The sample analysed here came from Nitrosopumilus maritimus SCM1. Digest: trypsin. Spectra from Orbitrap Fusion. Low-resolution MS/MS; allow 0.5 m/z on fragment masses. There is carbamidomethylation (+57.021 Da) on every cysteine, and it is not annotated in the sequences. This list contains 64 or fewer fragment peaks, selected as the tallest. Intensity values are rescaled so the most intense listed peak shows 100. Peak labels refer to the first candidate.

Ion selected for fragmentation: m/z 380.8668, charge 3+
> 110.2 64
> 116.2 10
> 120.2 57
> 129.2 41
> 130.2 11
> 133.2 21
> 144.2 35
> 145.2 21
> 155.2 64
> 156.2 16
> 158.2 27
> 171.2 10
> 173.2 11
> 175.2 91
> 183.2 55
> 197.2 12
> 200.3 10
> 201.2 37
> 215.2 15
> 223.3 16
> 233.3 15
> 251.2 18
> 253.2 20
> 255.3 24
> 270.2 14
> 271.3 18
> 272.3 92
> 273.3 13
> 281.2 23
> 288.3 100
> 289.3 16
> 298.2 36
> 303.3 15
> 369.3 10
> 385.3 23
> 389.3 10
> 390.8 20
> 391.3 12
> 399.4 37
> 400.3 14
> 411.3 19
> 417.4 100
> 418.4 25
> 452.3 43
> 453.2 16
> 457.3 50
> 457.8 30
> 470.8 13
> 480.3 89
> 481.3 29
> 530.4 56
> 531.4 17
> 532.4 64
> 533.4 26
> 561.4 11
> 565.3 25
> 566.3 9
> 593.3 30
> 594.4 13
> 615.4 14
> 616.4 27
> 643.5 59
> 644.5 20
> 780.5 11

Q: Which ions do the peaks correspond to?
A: 175.2 [y1 +R] | 288.3 [y2 +L] | 417.4 [y3 +E] | 530.4 [y4 +I] | 643.5 [y5 +L] | 780.5 [y6 +H] | 390.8 [y6^2+] | 470.8 [y7^2+ +C] | 201.2 [b2 +EA] | 158.2 [y1-NH3] | 270.2 [y2-H2O] | 271.3 [y2-NH3] | 593.3 [b5-H2O] | 173.2 [a2] | 110.2 [immonium H] | 418.4 [y3 13C] | 531.4 [y4 13C] | 594.4 [b5-H2O 13C] | 644.5 [y5 13C]

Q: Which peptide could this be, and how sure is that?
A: EACHLIELR, 99%

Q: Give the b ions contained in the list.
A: b2.

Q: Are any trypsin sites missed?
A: Zero.

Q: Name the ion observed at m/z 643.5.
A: It is y5 at m/z 643.5: the last 5 residues (LIELR), charge 1+.

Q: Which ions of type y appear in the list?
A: y1, y2, y3, y4, y5, y6 and y7.